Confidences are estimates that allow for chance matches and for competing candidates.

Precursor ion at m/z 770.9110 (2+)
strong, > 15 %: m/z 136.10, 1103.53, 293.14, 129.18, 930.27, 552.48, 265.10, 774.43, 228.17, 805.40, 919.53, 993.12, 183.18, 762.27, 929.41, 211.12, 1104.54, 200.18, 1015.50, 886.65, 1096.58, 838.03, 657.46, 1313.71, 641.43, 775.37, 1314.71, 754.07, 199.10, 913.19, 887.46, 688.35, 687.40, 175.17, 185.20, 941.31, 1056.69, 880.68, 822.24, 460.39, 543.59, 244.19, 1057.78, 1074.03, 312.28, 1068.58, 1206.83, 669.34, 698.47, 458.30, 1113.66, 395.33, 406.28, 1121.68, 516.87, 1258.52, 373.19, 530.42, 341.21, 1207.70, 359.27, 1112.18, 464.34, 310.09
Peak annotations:
m/z 175.17: y1+
m/z 359.27: y3+
m/z 822.24: y8+
m/z 919.53: y9+
m/z 460.39: y9++
m/z 1103.53: y11+
m/z 552.48: y11++
m/z 1313.71: y13+
m/z 657.46: y13++
m/z 228.17: b2+
m/z 341.21: y3-H2O+
m/z 543.59: y11-H2O++
m/z 211.12: b2-NH3+
m/z 200.18: a2+
m/z 762.27: parent-H2O++
m/z 1104.54: y11+ M+1
m/z 1314.71: y13+ M+1
Top candidate: QVPLPSPSSMSAALR
Reliability: 98%
Mods: none
Monoisotopic mass: 1539.8079 Da
Share of listed intensity explained: 30%
Protein match: Double C2-like domain-containing protein alpha (Doc2a, Q7TNF0)
Neutral mass: 1539.807 Da
Order not shown by the fragments: Q1-V2, P3-L4, P5-S6, S8-A12, A13-L14

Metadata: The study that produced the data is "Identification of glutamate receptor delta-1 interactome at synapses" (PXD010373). The sample material stems from Mus musculus. The study maps proteins that bind the glutamate receptor delta-1 (GluD1) at developing synapses, to explain how it organises inhibitory synapses. GluD1 was immunoprecipitated from synaptic membrane fractions of postnatal day 15 mouse brains in three independent replicates, each compared with a control pull-down using total rabbit IgG. Sample details: strain: Swiss; material: brain synaptic membrane fraction; time: postnatal day 15; extract: immunoprecipitation, on-bead tryptic digest. Proteolytic enzyme: trypsin. Mass spectrometer: Orbitrap Fusion Lumos. Fragmentation method: HCD. Low-resolution MS/MS; allow 0.5 m/z on fragment masses.